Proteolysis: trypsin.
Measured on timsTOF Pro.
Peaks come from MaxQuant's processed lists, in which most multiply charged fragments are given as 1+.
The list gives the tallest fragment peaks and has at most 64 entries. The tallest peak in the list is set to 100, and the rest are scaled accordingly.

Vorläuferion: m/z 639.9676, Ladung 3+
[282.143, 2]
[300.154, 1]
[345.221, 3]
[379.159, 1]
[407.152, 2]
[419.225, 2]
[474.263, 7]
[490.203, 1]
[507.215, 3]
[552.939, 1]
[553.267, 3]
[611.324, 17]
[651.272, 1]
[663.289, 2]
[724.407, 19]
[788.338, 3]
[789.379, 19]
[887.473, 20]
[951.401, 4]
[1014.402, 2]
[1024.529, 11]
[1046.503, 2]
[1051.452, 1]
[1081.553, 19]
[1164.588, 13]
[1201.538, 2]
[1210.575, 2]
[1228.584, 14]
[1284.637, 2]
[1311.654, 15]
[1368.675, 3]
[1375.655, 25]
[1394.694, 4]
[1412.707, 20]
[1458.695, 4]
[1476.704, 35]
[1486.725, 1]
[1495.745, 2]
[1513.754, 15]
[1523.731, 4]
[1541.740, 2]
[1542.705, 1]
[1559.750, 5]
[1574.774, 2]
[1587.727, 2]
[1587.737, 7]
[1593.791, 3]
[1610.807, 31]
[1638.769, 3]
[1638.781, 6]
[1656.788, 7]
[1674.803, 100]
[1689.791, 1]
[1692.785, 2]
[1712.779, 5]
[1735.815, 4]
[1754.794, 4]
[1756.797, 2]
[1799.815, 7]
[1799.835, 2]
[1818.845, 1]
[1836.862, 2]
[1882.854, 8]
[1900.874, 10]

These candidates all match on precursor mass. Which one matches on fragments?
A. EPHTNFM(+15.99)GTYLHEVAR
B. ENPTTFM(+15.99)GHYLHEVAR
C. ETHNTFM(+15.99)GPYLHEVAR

B, that is, ENPTTFM(+15.99)GHYLHEVAR. b and y ions matched to peaks: 5 for A, 12 for B and 5 for C.

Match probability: 0.99
Matched peaks:
int PTT-H2O: 282.143
int PTT: 300.154
y3: 345.221
y4: 474.263
b9-H2O 2+: 507.215
y5: 611.324
y6: 724.407
y13 2+: 789.379
y7: 887.473
b9-NH3: 1014.402
y8: 1024.529
y9: 1081.553
y10-CH4SO: 1164.588
y10-H2O: 1210.575
y10: 1228.584
y11-CH4SO: 1311.654
y11: 1375.655
y12-CH4SO: 1412.707
y12-H2O: 1458.695
y12: 1476.704
y13-CH4SO: 1513.754
y13-H2O: 1559.750
y14-CH4SO: 1610.807
y14-H2O: 1656.788
y14: 1674.803